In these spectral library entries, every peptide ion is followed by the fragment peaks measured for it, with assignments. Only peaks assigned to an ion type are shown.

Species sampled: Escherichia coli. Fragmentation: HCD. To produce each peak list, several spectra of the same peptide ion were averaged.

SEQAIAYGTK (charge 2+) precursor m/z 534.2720
[129.103,3689] [y1-H2O] [130.087,1138] [y1-NH3] [136.076,10000] [immonium Y]
[147.113,1781] [y1] [189.087,3379] [a2] [217.082,1940] [b2]
[248.160,627] [y2] [305.182,2003] [y3] [345.141,921] [b3]
[416.179,578] [b4] [417.231,1273] [y8-H2O++] [468.246,2231] [y4]
[539.283,3206] [y5] [652.367,2020] [y6] [723.407,2427] [y7]
[834.438,1194] [y8-NH3] [851.464,1089] [y8]
Est. probability: 0.99

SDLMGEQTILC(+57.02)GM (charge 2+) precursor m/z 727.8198
[101.072,1241] [immonium Q] [104.053,3134] [immonium M] [133.043,5465] [immonium C(cam)]
[150.059,6598] [y1] [203.067,1736] [b2] [207.080,6136] [y2]
[315.130,1131] [int GEQ] [316.150,6399] [b3] [331.144,1078] [int LC(+57.02)G]
[349.100,2205] [y3-H2O] [367.111,10000] [y3] [480.195,2717] [y4]
[633.253,1143] [b6] [844.349,1736] [b8-H2O] [862.359,1260] [b8]
[957.432,1185] [b9-H2O]
Est. probability: 0.99

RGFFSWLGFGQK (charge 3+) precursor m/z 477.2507
[101.072,696] [immonium Q] [120.081,5747] [immonium F] [129.103,2712] [y1-H2O]
[130.087,721] [y1-NH3] [143.119,1125] [int LG-CO] [147.113,1632] [y1]
[159.092,10000] [immonium W] [171.114,849] [int LG] [186.088,755] [int GQ]
[240.135,692] [y4++] [257.162,580] [y2-H2O] [258.145,1038] [y2-NH3]
[315.168,755] [y3-NH3] [332.195,2717] [y3] [361.199,1343] [b3]
[479.263,1595] [y4] [480.272,1775] [a4] [508.270,2583] [b4]
[519.260,747] [y5-NH3] [536.285,9844] [y5] [567.306,1869] [a5]
[577.291,2350] [b5-H2O] [595.301,5825] [b5] [649.370,3347] [y6]
[753.386,4612] [a6] [781.381,5239] [b6]
Est. probability: 0.99